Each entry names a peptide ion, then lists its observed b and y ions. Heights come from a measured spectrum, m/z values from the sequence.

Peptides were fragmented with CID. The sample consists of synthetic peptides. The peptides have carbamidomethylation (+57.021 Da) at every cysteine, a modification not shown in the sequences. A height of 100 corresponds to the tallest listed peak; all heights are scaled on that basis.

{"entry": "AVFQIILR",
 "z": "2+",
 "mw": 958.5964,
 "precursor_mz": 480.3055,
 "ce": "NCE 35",
 "data": {"171.1128": [9, "b2"], "175.1190": [14, "y1"], "288.2030": [20, "y2"], "318.1812": [7, "b3"], "321.7185": [1, "y5^2+"], "395.2527": [100, "y6^2+"], "401.2871": [31, "y3"], "444.7869": [4, "y7^2+"], "446.2398": [10, "b4"], "514.3712": [22, "y4"], "559.3239": [17, "b5"], "642.4297": [18, "y5"], "672.4079": [15, "b6"], "785.4920": [17, "b7"], "789.4981": [52, "y6"]}}

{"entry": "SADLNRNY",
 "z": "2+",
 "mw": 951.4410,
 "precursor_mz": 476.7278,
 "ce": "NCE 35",
 "data": {"159.0764": [26, "b2"], "182.0812": [33, "y1"], "274.1034": [49, "b3"], "296.1241": [16, "y2"], "329.1694": [1, "b6^2+"], "340.1797": [2, "y5^2+"], "386.1908": [29, "b7^2+"], "387.1874": [43, "b4"], "397.6932": [25, "y6^2+"], "433.2118": [7, "y7^2+"], "452.2252": [23, "y3"], "501.2303": [10, "b5"], "566.2681": [91, "y4"], "657.3315": [31, "b6"], "679.3522": [40, "y5"], "771.3744": [46, "b7"], "794.3792": [100, "y6"], "865.4163": [1, "y7"]}}

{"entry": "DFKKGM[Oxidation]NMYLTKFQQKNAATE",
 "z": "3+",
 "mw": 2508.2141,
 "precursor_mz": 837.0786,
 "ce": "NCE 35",
 "data": {"249.1081": [6, "y2"], "391.1823": [16, "y4"], "484.7201": [3, "b8^2+"], "518.7565": [3, "y9^2+"], "519.2925": [12, "b4"], "566.2517": [6, "b9^2+"], "576.3140": [6, "b5"], "582.8040": [6, "y10^2+"], "622.7938": [6, "b10^2+"], "633.3203": [28, "y6"], "673.3176": [25, "b11^2+"], "689.8699": [16, "y12^2+"], "723.3494": [16, "b6"], "737.3651": [44, "b12^2+"], "761.3788": [50, "y7"], "771.4016": [34, "y13^2+"], "810.8993": [78, "b13^2+"], "874.9286": [16, "b14^2+"], "889.4374": [22, "y8"], "893.9432": [6, "y15^2+"], "938.9579": [41, "b15^2+"], "967.4609": [6, "y16^2+"], "968.4329": [12, "b8"], "995.9717": [78, "y17^2+"], "1003.0053": [12, "b16^2+"], "1036.5059": [44, "y9"], "1060.0269": [100, "b17^2+"], "1095.5454": [25, "b18^2+"], "1124.0667": [12, "y19^2+"], "1131.0640": [28, "b19^2+"], "1131.4962": [97, "b9"], "1164.6007": [6, "y10"], "1181.5878": [12, "b20^2+"], "1244.5802": [6, "b10"], "1265.6484": [9, "y11"], "1345.6279": [3, "b11"]}}

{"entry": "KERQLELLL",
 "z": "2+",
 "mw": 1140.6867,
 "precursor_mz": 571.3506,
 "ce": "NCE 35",
 "data": {"245.1860": [6, "y2"], "358.2700": [1, "y3"], "392.7192": [4, "b6^2+"], "414.2459": [2, "b3"], "449.2613": [38, "b7^2+"], "487.3126": [1, "y4"], "505.8033": [100, "b8^2+"], "507.3031": [2, "y8^2+"], "542.3045": [2, "b4"], "655.3886": [4, "b5"], "784.4312": [10, "b6"], "884.5564": [3, "y7"], "897.5153": [14, "b7"], "1010.5993": [2, "b8"], "1013.5990": [3, "y8"]}}

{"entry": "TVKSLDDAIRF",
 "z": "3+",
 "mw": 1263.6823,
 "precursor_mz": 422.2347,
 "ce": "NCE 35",
 "data": {"166.0863": [8, "y1"], "201.1234": [21, "b2"], "218.1394": [2, "y3^2+"], "253.6579": [5, "y4^2+"], "265.1708": [3, "b5^2+"], "311.1714": [12, "y5^2+"], "322.1874": [37, "y2"], "329.2183": [5, "b3"], "368.6848": [4, "y6^2+"], "380.1978": [17, "b7^2+"], "415.7163": [9, "b8^2+"], "416.2504": [6, "b4"], "435.2714": [57, "y3"], "468.7429": [2, "y8^2+"], "472.2584": [2, "b9^2+"], "506.3085": [19, "y4"], "529.3344": [5, "b5"], "532.7904": [100, "y9^2+"], "550.3090": [20, "b10^2+"], "582.3246": [11, "y10^2+"], "621.3355": [16, "y5"], "644.3614": [11, "b6"], "736.3624": [2, "y6"], "759.3883": [7, "b7"], "830.4254": [4, "b8"]}}

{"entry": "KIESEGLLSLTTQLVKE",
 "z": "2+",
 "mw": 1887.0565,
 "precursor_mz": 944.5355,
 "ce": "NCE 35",
 "data": {"276.1554": [4, "y2"], "371.2289": [6, "b3"], "375.2238": [6, "y3"], "435.7502": [2, "b8^2+"], "458.2609": [3, "b4"], "466.2766": [3, "y8^2+"], "479.2662": [2, "b9^2+"], "488.3079": [8, "y4"], "535.8082": [1, "b10^2+"], "586.3321": [3, "b11^2+"], "587.3035": [9, "b5"], "616.3665": [6, "y5"], "622.8766": [3, "y11^2+"], "644.3250": [5, "b6"], "651.3874": [1, "y12^2+"], "700.8852": [7, "b13^2+"], "715.9087": [2, "y13^2+"], "717.4141": [11, "y6"], "757.4091": [29, "b7"], "759.4247": [2, "y14^2+"], "806.9614": [15, "b15^2+"], "818.4618": [23, "y7"], "823.9460": [5, "y15^2+"], "870.4931": [100, "b8"], "871.0089": [28, "b16^2+"], "880.4880": [3, "y16^2+"], "931.5459": [16, "y8"], "957.5251": [8, "b9"], "1018.5779": [49, "y9"], "1070.6093": [22, "b10"], "1131.6620": [31, "y10"], "1171.6569": [12, "b11"], "1244.7460": [8, "y11"], "1272.7046": [9, "b12"], "1301.7675": [31, "y12"], "1400.7632": [11, "b13"], "1430.8101": [7, "y13"], "1513.8472": [16, "b14"], "1517.8422": [17, "y14"], "1612.9156": [40, "b15"], "1646.8848": [8, "y15"], "1759.9688": [4, "y16"]}}

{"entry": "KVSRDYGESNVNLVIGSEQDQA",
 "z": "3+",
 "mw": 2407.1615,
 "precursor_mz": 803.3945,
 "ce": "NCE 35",
 "data": {"333.1405": [1, "y3"], "461.1991": [1, "y4"], "468.2327": [4, "b8^2+"], "511.7487": [3, "b9^2+"], "568.7702": [2, "b10^2+"], "586.3307": [2, "b5"], "590.2416": [2, "y5"], "618.3044": [19, "b11^2+"], "675.3259": [12, "b12^2+"], "677.2737": [3, "y6"], "731.8679": [46, "b13^2+"], "734.2952": [33, "y7"], "749.3940": [2, "b6"], "781.4021": [88, "b14^2+"], "837.9441": [100, "b15^2+"], "847.3792": [28, "y8"], "866.4548": [6, "b16^2+"], "909.9709": [9, "b17^2+"], "946.4476": [14, "y9"], "974.4922": [10, "b18^2+"], "1038.5215": [18, "b19^2+"], "1059.5317": [3, "y10"], "1091.0063": [1, "y20^2+"], "1096.0349": [20, "b20^2+"], "1173.5746": [5, "y11"], "1272.6431": [1, "y12"], "1473.7180": [1, "y14"]}}

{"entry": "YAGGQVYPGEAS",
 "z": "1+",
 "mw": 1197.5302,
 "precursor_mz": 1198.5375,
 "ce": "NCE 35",
 "data": {"460.2038": [33, "y5"], "477.2092": [3, "b5"], "576.2776": [10, "b6"], "623.2672": [47, "y6"], "722.3356": [34, "y7"], "739.3409": [81, "b7"], "836.3937": [5, "b8"], "893.4152": [2, "b9"], "907.4156": [4, "y9"], "964.4371": [8, "y10"], "1022.4578": [65, "b10"], "1093.4949": [100, "b11"]}}

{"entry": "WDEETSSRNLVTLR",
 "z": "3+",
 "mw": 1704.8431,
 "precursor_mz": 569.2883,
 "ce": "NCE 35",
 "data": {"175.1190": [2, "y1"], "244.6632": [4, "y4^2+"], "288.2030": [2, "y2"], "302.1135": [10, "b2"], "358.2267": [2, "y6^2+"], "389.2507": [33, "y3"], "431.1561": [5, "b3"], "436.2773": [6, "y7^2+"], "479.7932": [15, "y8^2+"], "488.3191": [56, "y4"], "496.2094": [7, "b8^2+"], "523.3093": [20, "y9^2+"], "553.2309": [6, "b9^2+"], "560.1987": [43, "b4"], "573.8331": [20, "y10^2+"], "601.4032": [43, "y5"], "609.7729": [18, "b10^2+"], "638.3544": [34, "y11^2+"], "659.3071": [5, "b11^2+"], "661.2464": [2, "b5"], "702.8757": [100, "y12^2+"], "709.8309": [3, "b12^2+"], "715.4461": [17, "y6"], "760.3892": [52, "y13^2+"], "766.3730": [2, "b13^2+"], "991.4116": [2, "b8"]}}

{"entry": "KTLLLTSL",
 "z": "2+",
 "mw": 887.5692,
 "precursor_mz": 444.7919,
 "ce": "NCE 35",
 "data": {"132.1019": [4, "y1"], "219.1339": [25, "y2"], "230.1499": [2, "b2"], "320.1816": [68, "y3"], "343.2340": [7, "b3"], "379.2445": [2, "b7^2+"], "433.2657": [26, "y4"], "456.3181": [28, "b4"], "546.3497": [9, "y5"], "569.4021": [100, "b5"], "659.4338": [2, "y6"], "670.4498": [35, "b6"], "757.4818": [22, "b7"]}}